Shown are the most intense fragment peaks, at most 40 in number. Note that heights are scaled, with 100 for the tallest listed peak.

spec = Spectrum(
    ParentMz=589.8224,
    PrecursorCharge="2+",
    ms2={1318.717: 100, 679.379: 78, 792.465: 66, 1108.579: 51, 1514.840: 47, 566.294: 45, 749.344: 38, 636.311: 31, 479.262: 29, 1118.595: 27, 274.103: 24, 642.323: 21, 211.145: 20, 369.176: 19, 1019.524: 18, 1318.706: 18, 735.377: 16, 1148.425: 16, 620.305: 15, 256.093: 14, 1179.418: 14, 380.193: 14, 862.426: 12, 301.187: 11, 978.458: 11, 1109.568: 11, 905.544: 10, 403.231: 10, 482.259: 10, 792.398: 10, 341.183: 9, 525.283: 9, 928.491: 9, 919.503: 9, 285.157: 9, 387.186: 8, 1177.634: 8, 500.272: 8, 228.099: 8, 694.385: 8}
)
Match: DGTLLLYIDR
Posterior probability: 0.99
Other candidates: -
Modifications: none
Elemental formula: C53H87N13O17
Monoisotopic mass: 1177.6343 Da
Mass error: -3.4 ppm
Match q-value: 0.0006
Fragment matches: {"256.093": "b(3)-H2O+", "274.103": "b(3)+", "369.176": "b(4)-H2O+", "387.186": "b(4)+", "403.231": "y(3)+", "482.259": "b(5)-H2O+", "500.272": "b(5)+", "566.294": "y(4)+", "679.379": "y(5)+", "792.465": "y(6)+", "905.544": "y(7)+"}

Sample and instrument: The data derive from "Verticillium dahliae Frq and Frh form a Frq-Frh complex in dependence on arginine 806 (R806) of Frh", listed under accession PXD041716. The sample comes from Verticillium dahliae JR2. Protease for the digest: trypsin. The mass spectrometer used for acquisition was Q Exactive HF. Fragments with a clear isotope pattern were recalculated as singly charged ions.